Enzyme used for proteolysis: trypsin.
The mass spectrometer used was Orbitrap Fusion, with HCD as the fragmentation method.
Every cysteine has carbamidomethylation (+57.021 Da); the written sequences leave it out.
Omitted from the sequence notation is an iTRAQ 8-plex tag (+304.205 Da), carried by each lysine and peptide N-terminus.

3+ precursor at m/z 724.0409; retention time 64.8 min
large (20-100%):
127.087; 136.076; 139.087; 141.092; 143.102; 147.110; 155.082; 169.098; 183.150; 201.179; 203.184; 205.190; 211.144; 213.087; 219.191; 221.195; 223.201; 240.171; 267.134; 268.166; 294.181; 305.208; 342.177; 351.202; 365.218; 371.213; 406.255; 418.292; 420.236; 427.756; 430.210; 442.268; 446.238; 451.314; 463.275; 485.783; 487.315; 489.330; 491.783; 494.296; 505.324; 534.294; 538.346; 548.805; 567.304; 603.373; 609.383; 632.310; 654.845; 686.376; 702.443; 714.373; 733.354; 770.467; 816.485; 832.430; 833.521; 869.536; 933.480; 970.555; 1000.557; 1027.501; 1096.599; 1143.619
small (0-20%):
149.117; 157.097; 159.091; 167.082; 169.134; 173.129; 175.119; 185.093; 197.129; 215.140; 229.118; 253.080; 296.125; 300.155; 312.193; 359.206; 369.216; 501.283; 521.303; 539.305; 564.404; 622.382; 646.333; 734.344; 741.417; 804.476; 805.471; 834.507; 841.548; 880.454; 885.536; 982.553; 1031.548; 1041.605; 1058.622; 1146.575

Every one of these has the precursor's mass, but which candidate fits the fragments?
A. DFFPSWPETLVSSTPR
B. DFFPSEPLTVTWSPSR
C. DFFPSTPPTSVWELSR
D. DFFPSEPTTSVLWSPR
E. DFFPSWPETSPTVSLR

Candidate B.

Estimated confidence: confident, 99%
Ion assignments: Imm-W at 159.091; y_1 at 175.119; y_3-NH3 at 342.177; y_3 at 359.206; b_1 at 420.236; y_4 at 446.238; a_2 at 539.305; b_2 at 567.304; y_5 at 632.310; a_3 at 686.376; b_3 at 714.373; y_6 at 733.354; y_7 at 832.430; b_5-H2O at 880.454; y_8 at 933.480; b_6 at 1027.501; y_10 at 1143.619